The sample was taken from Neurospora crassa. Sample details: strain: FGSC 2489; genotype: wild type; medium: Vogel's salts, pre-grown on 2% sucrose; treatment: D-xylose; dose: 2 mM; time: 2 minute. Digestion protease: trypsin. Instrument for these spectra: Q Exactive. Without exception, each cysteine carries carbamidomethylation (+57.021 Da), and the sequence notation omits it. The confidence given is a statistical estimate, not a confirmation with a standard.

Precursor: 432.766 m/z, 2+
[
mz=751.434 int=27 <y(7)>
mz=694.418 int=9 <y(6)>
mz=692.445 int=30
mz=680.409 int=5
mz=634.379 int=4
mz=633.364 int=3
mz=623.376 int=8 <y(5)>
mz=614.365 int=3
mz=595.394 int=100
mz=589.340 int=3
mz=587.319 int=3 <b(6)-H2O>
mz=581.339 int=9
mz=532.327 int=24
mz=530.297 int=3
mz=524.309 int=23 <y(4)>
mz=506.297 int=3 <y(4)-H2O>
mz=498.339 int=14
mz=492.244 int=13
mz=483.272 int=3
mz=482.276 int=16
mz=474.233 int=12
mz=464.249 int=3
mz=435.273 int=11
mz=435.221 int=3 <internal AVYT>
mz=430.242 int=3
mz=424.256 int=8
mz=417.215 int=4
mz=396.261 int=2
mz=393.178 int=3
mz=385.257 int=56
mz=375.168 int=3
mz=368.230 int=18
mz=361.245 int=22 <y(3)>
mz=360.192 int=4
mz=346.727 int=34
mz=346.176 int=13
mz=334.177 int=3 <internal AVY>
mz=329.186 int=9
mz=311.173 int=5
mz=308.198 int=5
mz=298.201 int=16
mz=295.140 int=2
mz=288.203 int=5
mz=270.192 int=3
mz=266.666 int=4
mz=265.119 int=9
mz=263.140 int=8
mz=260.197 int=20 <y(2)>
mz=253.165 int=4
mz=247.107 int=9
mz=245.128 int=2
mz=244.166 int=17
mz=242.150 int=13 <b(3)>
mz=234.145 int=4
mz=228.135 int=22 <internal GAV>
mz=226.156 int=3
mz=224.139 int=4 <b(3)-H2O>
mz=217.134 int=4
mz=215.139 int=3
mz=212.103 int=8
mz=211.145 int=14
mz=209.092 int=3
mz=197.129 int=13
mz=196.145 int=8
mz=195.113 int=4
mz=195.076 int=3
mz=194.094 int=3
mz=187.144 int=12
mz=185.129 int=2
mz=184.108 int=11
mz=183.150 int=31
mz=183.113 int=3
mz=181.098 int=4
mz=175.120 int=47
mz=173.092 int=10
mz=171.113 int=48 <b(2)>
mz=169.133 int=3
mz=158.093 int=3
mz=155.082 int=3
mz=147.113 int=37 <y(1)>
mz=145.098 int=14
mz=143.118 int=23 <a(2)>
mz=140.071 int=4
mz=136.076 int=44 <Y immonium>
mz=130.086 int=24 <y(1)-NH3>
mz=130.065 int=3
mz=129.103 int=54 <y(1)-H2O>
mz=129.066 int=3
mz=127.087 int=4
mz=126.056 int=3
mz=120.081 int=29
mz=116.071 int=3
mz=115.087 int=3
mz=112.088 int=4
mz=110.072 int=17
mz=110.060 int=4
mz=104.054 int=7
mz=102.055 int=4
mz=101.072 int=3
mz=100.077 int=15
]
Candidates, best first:
1. LGAVYTIK - 90%
PTMs: none | Molecular formula: C41H69N9O11 | Calculated mass: 863.5117 Da | Explained intensity: 32% | Cleavages seen: 7 of 7 | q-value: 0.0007 | Protein match: Crh-like protein (NCU05974, Q7S222) | Species: Neurospora crassa | Measured neutral mass: 863.517 Da | Residues the ladder does not order: none